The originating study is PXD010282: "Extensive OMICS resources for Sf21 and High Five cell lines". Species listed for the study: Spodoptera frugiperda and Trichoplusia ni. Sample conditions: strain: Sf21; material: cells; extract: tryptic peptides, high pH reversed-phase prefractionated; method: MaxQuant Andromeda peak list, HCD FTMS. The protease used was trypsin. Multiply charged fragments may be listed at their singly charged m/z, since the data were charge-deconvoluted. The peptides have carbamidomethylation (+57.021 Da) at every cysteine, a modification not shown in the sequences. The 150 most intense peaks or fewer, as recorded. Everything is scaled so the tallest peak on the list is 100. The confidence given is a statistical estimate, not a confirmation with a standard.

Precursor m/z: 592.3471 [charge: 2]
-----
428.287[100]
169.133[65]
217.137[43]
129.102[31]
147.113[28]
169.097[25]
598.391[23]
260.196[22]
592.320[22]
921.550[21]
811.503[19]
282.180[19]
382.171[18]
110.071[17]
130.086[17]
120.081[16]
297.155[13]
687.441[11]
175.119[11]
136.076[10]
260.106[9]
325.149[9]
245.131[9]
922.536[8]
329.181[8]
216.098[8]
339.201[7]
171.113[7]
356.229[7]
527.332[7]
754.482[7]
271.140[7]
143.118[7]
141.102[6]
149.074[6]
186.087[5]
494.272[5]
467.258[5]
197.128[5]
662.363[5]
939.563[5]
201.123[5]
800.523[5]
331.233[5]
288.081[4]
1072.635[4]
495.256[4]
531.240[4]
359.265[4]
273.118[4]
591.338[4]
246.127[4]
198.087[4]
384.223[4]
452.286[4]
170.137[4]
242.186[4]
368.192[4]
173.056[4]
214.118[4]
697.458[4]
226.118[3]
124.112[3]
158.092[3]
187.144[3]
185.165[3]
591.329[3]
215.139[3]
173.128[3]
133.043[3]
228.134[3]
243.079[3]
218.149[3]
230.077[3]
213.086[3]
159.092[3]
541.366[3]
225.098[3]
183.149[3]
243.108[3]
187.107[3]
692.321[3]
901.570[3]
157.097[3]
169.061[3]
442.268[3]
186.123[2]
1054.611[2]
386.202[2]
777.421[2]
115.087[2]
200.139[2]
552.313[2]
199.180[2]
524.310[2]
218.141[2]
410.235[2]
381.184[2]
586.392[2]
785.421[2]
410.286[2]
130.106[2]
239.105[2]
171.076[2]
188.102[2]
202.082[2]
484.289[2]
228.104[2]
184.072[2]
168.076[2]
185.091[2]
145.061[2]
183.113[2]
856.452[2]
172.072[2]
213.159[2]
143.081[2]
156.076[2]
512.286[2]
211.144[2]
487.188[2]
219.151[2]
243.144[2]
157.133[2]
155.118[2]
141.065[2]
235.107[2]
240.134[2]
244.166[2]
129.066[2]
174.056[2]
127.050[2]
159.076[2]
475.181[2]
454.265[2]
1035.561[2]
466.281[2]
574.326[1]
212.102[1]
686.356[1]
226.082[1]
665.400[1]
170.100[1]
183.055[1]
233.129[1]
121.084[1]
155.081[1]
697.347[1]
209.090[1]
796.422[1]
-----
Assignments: 428.287 (y(4)); 217.137 (a(2)); 129.102 (y(1)-H2O); 147.113 (y(1)); 598.391 (y(6)); 260.196 (y(2)); 811.503 (y(9)); 282.180 (int. IPA); 130.086 (y(1)-NH3); 245.131 (b(2)); 922.536 (y(10)-NH3); 339.201 (int. GIPA); 754.482 (y(8)); 271.140 (int. GGVG); 939.563 (y(10)); 331.233 (y(3)); 242.186 (y(2)-H2O); 214.118 (int. GGV); 697.458 (y(7)); 541.366 (y(5)); 243.108 (int. QGG); 218.141 (a(2) iso1); 130.106 (y(1)-H2O iso1)
Candidates:
1) LMQGGVGIPAIK, 99%
Modified residues: none
Calculated monoisotopic mass: 1182.6795 Da
Matched intensity: 39%
Bonds covered: 10 of 11
Neutral mass: 1182.680 Da
Order not shown by the fragments: L1-M2